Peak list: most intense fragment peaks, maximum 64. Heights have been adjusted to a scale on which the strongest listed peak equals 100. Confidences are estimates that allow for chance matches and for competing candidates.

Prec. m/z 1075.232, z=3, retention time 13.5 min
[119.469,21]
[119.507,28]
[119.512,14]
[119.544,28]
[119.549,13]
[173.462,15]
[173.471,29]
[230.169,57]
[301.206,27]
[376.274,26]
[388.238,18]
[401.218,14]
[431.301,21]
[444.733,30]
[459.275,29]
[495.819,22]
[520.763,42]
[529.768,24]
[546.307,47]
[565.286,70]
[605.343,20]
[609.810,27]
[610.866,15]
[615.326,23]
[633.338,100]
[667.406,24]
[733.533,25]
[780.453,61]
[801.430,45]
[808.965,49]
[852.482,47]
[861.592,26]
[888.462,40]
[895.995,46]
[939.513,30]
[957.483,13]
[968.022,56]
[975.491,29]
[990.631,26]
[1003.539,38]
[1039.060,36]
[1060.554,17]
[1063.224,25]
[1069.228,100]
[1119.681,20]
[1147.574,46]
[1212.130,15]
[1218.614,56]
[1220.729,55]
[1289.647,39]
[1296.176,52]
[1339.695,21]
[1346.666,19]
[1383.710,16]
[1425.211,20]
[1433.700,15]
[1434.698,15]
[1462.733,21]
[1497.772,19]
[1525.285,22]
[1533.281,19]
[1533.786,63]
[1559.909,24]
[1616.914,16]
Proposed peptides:
  (tmt)-ASASSPASSTAAAGSSSGPELTEEQK(tmt)K(tmt) | 0.99
Calculated monoisotopic mass: 3222.6824 Da; Explained intensity: 72%; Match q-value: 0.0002; Protein: Small glutamine-rich tetratricopeptide repeat-containing protein 2-like protein (CTHT_0031300, G0S4K2); Location: 83-109; Taxon: Chaetomium thermophilum; Precursor neutral mass: 3222.674 Da; Residues the ladder does not order: P6-A7, T10-A11, P19-E20
What each peak is: {"cleaved tag": 230.169, "b1": 301.206, "y1": 376.274, "b2": 388.238, "y3++": 431.301, "b3": 459.275, "y4++": 495.819, "b4": 546.307, "a5": 605.343, "y6++": 610.866, "b5-H2O": 615.326, "b5": 633.338, "y7++": 667.406, "y2": 733.533, "y9++": 780.453, "b7": 801.430, "y10++": 808.965, "y11++": 852.482, "y3": 861.592, "b8": 888.462, "y12++": 895.995, "y13++": 939.513, "b9-H2O": 957.483, "y14++": 968.022, "b9": 975.491, "y4": 990.631, "y15++": 1003.539, "y16++": 1039.060, "precursor-H2O+++": 1069.228, "y5": 1119.681, "b11": 1147.574, "y20++": 1212.130, "b12": 1218.614, "y6": 1220.729, "b13": 1289.647, "y22++": 1296.176, "y23++": 1339.695, "b14": 1346.666, "b15": 1433.700, "b15 isotope": 1434.698, "y9": 1559.909, "y10": 1616.914}

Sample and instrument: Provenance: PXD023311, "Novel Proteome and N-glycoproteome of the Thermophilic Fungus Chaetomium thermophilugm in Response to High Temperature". Taxon: Thermochaetoides thermophila. Recorded for this sample: strain: CGMCC 3.17990; material: mycelium; medium: CCM medium; time: 3 days growth; temperature: 30, 50 and 55 °C mixed in one TMT set; fraction: 10. Protease for the digest: trypsin. Precursors were fragmented using HCD; instrument: Q Exactive Plus.